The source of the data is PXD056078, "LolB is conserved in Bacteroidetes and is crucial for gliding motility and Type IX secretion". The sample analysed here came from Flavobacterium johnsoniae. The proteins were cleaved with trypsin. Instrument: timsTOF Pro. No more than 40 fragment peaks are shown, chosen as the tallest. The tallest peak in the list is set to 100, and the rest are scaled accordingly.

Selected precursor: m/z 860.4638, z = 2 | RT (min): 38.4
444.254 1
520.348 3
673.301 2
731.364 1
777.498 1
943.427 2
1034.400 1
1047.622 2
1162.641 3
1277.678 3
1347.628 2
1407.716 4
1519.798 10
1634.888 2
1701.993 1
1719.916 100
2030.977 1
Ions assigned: y4 at 520.348, y6 +KE at 777.498, y9 +GNV at 1047.622, y10 +D at 1162.641, y11 +D at 1277.678, y13 +IE at 1519.798, b6 at 673.301, b9 +GNV at 943.427, b12 +KEF at 1347.628, precursor at 1719.916
Proposed sequence: SIIEDDGNVKEFIIK
P(correct): 0.99
Mods: none | Explained intensity: 92% | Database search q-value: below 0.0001 | Precursor neutral mass: 1718.913 Da